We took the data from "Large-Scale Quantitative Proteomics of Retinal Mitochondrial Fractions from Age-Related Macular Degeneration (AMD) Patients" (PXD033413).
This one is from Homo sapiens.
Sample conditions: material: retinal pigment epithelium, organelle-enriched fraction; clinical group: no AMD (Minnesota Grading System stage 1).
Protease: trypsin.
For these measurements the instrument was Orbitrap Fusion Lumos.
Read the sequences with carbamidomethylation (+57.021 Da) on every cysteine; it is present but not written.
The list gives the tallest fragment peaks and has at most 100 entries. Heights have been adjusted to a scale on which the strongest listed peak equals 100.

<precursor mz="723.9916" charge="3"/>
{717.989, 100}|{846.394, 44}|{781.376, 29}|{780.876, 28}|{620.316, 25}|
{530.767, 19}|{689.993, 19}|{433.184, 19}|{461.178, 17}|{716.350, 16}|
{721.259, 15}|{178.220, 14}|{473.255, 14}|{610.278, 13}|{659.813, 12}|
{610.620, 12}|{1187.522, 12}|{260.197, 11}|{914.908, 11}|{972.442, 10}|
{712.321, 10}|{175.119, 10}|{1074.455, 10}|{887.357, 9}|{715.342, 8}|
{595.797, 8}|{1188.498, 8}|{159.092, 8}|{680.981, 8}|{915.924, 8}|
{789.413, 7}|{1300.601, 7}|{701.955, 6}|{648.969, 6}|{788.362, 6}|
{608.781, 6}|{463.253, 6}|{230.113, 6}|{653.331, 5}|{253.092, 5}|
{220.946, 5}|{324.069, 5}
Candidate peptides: {"EPDHMELEEDRAGQLNMR": "near certain, 99%"}
Molecular formula: C87H140N28O33S2
Monoisotopic mass: 2168.9579 Da
Precursor error: -2.3 ppm
Share of listed intensity explained: 59%
Bonds covered: 11 of 17
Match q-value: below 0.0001
Order not fixed by the main ion series: A12-M17
Assignments: 175.119 is y1, 253.092 is internal-DH, 461.178 is b4-H2O, 473.255 is y8++, 530.767 is y9++, 659.813 is y11++, 680.981 is y17+++, 716.350 is y12++, 717.989 is parent-H2O+++, 721.259 is b6-H2O, 780.876 is y13++, 781.376 is y13++ M+1, 789.413 is y7, 846.394 is y14++, 914.908 is y15++, 972.442 is y16++, 1300.601 is y11-H2O